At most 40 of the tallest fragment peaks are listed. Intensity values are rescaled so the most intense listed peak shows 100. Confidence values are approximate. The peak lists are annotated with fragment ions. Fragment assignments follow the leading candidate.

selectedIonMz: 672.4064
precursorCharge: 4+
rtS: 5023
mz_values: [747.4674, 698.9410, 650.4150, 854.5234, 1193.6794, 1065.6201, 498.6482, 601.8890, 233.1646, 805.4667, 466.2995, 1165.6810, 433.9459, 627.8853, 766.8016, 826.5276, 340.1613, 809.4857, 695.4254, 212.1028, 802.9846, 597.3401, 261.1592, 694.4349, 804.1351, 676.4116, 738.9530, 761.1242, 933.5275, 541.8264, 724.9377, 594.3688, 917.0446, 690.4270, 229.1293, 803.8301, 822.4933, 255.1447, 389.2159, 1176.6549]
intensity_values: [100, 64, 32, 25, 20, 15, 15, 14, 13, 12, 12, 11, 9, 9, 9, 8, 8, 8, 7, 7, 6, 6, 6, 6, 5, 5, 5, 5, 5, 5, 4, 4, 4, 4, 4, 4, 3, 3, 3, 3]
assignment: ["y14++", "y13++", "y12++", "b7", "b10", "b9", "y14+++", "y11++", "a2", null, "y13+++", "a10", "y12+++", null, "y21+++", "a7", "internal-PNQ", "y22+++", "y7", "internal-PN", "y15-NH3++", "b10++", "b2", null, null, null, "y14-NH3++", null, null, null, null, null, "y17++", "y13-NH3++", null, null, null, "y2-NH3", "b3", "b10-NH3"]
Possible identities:
  FLQPR[Dimethyl]LAPNQPPPPLIR[Dimethyl]PALAAPR | unlikely

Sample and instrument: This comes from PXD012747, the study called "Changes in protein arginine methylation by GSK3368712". Source organism: Homo sapiens. For digestion, trypsin was used. Precursors were fragmented using HCD.